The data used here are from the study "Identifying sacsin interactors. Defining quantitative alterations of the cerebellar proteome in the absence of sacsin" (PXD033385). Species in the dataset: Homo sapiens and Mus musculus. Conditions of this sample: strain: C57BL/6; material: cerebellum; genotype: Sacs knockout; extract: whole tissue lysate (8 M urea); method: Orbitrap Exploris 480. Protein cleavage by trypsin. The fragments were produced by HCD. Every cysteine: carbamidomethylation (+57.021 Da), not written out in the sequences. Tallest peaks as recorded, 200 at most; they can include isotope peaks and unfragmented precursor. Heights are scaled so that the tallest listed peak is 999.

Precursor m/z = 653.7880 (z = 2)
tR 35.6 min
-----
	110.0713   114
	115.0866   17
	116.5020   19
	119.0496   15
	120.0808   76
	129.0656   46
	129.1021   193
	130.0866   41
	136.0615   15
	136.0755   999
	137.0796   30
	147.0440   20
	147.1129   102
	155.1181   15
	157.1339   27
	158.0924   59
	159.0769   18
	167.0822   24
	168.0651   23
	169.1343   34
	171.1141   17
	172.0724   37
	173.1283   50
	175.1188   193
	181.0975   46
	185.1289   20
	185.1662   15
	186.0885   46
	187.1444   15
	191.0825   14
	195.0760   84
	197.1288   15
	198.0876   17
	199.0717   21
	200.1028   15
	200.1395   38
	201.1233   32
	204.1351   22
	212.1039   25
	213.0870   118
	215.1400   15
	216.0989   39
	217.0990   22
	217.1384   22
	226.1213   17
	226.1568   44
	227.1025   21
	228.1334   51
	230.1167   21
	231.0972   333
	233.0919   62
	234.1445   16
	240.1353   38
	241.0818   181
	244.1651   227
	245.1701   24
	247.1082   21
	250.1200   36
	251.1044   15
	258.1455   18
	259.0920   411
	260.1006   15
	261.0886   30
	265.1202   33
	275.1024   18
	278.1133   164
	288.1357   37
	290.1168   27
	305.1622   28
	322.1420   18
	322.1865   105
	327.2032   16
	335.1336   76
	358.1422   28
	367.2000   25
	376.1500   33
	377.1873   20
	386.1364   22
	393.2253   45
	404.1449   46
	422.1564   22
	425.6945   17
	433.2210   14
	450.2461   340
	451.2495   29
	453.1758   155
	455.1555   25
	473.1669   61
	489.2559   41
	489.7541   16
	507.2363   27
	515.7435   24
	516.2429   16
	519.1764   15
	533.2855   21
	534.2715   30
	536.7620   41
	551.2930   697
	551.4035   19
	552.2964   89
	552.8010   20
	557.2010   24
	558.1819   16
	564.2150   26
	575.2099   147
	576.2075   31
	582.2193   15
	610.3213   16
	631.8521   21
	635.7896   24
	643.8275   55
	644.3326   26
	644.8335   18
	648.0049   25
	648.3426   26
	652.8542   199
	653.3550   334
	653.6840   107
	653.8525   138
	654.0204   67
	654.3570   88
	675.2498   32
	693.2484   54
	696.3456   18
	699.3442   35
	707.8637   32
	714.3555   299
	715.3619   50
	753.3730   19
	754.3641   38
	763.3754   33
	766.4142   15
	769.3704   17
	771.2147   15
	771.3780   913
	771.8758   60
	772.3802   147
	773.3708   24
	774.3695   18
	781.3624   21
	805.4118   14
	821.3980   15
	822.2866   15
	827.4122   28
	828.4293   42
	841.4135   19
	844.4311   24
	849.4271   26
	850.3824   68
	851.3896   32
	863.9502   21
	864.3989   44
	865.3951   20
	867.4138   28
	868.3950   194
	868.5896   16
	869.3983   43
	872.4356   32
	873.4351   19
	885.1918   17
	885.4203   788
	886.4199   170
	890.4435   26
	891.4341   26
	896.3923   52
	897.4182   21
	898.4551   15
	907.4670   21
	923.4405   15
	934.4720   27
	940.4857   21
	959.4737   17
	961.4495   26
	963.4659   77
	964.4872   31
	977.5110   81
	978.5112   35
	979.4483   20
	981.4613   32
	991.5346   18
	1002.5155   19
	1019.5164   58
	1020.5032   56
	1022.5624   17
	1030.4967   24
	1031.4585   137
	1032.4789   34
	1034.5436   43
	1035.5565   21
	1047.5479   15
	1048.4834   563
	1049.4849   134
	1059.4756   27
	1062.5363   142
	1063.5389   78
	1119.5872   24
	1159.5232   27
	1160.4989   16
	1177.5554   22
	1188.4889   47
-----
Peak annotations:
y1 175.1188
y2 322.1865
y3 393.2253
y4 450.2461
y5 551.2930
y6 714.3555
y7 771.3780
y8 885.4203
y9 1048.4834
b2 259.0920
b3 422.1564
y1-NH3 158.0924
y2-NH3 305.1622
y4-NH3 433.2210
y5-H2O 533.2855
y5-NH3 534.2715
y6-H2O 696.3456
y7-H2O 753.3730
y7-H2O++ 377.1873
y8-H2O 867.4138
y8-NH3 868.3950
y9-NH3 1031.4585
y9-H2O++ 515.7435
y10-H2O 1159.5232
y10-NH3 1160.4989
b2-H2O 241.0818
b3-H2O 404.1449
b4-NH3 519.1764
b5-H2O 575.2099
a2 231.0972
internal GA 129.0656
internal TG 159.0769
internal NG 172.0724
internal YT-H2O 247.1082
internal YN-CO 250.1200
internal YT 265.1202
internal YN 278.1133
internal GYT 322.1420
internal YNG 335.1336
immonium F 120.0808
immonium Y 136.0755
immonium Y isotope 137.0796
y4 isotope 451.2495
y9-H2O++ isotope 516.2429
y5 isotope 552.2964
y6 isotope 715.3619
y7 isotope 772.3802
y8-NH3 isotope 869.3983
y8 isotope 886.4199
y9 isotope 1049.4849
Top hit: EEYNGYTGAFR, probability 0.99
Modified residues: none; Formula: C58H79N15O20; Theoretical neutral mass: 1305.5626 Da; Intensity explained: 58%; Order not shown by the fragments: none